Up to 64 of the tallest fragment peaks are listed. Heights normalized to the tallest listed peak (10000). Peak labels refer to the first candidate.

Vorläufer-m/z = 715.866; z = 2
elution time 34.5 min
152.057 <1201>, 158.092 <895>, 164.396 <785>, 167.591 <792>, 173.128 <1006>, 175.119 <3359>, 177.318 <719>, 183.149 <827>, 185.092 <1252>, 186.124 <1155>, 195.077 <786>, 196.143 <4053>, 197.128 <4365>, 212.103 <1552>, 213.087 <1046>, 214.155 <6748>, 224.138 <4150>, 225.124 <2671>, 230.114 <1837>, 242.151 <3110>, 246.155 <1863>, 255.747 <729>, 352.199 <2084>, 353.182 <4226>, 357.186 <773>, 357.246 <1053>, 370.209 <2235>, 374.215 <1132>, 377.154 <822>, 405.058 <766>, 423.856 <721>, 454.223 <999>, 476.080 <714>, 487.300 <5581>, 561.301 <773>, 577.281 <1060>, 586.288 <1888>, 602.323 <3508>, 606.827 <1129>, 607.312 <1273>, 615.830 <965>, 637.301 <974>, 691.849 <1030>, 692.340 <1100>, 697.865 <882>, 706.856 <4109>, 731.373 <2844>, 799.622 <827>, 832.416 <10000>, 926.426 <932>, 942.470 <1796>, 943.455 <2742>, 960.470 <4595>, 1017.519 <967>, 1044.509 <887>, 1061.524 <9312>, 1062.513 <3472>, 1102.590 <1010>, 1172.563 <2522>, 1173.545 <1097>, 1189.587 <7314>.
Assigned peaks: 175.119 (y_1 +R) | 246.155 (y_2 +A) | 374.215 (y_3 +Q) | 487.300 (y_4 +L) | 602.323 (y_5 +D) | 731.373 (y_6 +E) | 832.416 (y_7 +T) | 960.470 (y_8 +Q) | 1061.524 (y_9 +T) | 1189.587 (y_10 +Q) | 242.151 (b_2 +QL) | 370.209 (b_3 +Q) | 158.092 (y_1-NH3) | 357.186 (y_3-NH3) | 942.470 (y_8-H2O) | 943.455 (y_8-NH3) | 1044.509 (y_9-NH3) | 1172.563 (y_10-NH3) | 586.288 (y_10-H2O 2+) | 224.138 (b_2-H2O) | 225.124 (b_2-NH3) | 352.199 (b_3-H2O) | 353.182 (b_3-NH3) | 454.223 (b_4-NH3) | 926.426 (b_8-H2O) | 214.155 (a_2) | 706.856 (p-H2O 2+) | 212.103 (QT-H2O internal) | 230.114 (QT internal)
Assignment: QLQTQTEDLQAR
How sure: confident, 99%
Close rivals: n/a
Modified residues: none
Elemental formula: C58H99N19O23
Calculated mass: 1429.7161 Da
From protein: Serine--tRNA ligase (serS, Q1LQJ5)
Species: Cupriavidus metallidurans
Observed mass: 1429.717 Da
Order not shown by the fragments: Q1-L2

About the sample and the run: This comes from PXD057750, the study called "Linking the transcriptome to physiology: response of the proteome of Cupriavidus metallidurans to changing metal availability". The origin of the sample is Cupriavidus metallidurans CH34. Recorded for this sample: medium: Tris-buffered mineral salt medium with sodium gluconate. Proteins were cut into peptides with trypsin. Run on Orbitrap Exploris 480, fragmented with HCD.